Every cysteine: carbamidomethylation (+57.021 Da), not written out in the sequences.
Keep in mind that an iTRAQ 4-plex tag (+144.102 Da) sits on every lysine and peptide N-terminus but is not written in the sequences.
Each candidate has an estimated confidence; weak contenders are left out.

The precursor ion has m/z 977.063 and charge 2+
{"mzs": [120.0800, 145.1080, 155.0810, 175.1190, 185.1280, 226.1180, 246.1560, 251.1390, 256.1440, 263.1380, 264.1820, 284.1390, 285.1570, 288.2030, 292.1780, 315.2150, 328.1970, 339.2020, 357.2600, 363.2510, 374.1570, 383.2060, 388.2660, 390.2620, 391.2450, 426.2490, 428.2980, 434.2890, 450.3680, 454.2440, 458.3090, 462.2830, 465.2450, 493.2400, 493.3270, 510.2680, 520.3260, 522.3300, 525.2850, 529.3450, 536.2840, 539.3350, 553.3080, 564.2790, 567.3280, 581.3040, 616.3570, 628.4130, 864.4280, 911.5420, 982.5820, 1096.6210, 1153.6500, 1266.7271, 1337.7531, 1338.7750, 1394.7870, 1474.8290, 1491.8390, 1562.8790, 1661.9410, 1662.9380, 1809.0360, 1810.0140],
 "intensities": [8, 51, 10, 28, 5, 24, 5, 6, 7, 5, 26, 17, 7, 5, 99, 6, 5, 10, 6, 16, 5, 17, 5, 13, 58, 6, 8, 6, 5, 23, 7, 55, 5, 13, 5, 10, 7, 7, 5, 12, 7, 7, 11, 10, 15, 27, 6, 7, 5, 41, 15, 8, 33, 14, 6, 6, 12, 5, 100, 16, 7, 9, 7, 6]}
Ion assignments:
175.1190 → y1
246.1560 → y2
458.3090 → y4
529.3450 → y5
628.4130 → y6
911.5420 → y8
982.5820 → y9
1096.6210 → y10
1153.6500 → y11
1266.7271 → y12
1337.7531 → y13
1394.7870 → y14
1491.8390 → y15
1562.8790 → y16
1661.9410 → y17
292.1780 → b1
391.2450 → b2
462.2830 → b3
616.3570 → b5
328.1970 → y3-17
1474.8290 → y15-17
264.1820 → a1
363.2510 → a2
434.2890 → a3
155.0810 → int. PG
185.1280 → int. AL
226.1180 → int. APG
256.1440 → int. PW-28
284.1390 → int. PW
285.1570 → int. LGN
339.2020 → int. PGAL
383.2060 → int. PWV
454.2440 → int. APWV
510.2680 → int. PGALGN
567.3280 → int. PWVAL
120.0800 → immonium F
145.1080 → whole tag
1662.9380 → y17 iso1
Peptide call: FVAPGALGNAPWVALVAR
P(correct): 0.99
Formula: C90[13C]3H145N24[15N]O21
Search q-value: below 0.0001
Protein match: E3 ubiquitin-protein ligase RNF149 (Rnf149, Q3U2C5)
Residues: 94-111
Precursor neutral mass: 1952.111 Da
Order not shown by the fragments: P11-W12, L15-V16

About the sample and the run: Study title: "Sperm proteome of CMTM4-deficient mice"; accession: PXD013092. Taxonomy: Mus musculus. Sample details: material: sperm; itraq mix: Cmtm4 knockout and wild type. Digested with trypsin. The mass spectrometer used for acquisition was Q Exactive.